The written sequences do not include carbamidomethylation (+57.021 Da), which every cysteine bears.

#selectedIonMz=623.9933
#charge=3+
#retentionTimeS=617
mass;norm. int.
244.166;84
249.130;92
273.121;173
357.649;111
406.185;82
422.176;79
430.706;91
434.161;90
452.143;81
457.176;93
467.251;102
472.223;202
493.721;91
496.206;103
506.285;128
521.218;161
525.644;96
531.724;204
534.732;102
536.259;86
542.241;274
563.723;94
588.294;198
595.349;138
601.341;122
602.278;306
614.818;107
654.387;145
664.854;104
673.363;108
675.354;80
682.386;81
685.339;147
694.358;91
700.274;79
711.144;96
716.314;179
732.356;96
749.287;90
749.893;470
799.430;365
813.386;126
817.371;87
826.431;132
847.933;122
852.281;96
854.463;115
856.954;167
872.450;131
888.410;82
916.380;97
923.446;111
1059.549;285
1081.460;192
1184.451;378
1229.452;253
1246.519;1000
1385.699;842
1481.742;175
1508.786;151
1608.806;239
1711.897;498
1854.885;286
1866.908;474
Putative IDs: {"SANVLGEAQKLNDSQAPK": "90%"}
Calculated monoisotopic mass: 1868.9592 Da | Explained intensity: 27% | Cleavages seen: 7 of 17 | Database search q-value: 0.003 | Protein: Immunoglobulin G-binding protein A (spa, P38507) | Protein positions: 75-92 | Termini: one end was not made by the enzyme
Assigned peaks: 244.17 [y2], 273.12 [b3], 664.85 [y12^2+], 749.89 [y14^2+], 799.43 [y15^2+], 847.93 [y16-NH3^2+], 872.45 [y8], 1385.70 [y13], 1481.74 [y14-NH3], 1608.81 [b16-H2O], 1711.90 [y16]

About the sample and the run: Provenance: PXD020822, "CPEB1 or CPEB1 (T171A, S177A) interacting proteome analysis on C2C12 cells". The specimen is from Mus musculus. The study asks whether the RNA-binding protein CPEB1 interacts with the translation machinery and whether this depends on its phosphorylation. C2C12 myoblasts were transfected with mVenus-tagged wild-type CPEB1 or a phospho-dead mutant (T171A, S177A). Lysates were immunoprecipitated with an mVenus antibody or control IgG, and the precipitates were analysed by mass spectrometry to identify interacting proteins. The sample: strain: C2C12; material: myoblast cells; treatment: mVenus antibody immunoprecipitation; time: 48 hours after transfection; medium: DMEM with 10% fetal bovine serum. The protease here was trypsin. Acquisition instrument: timsTOF Pro.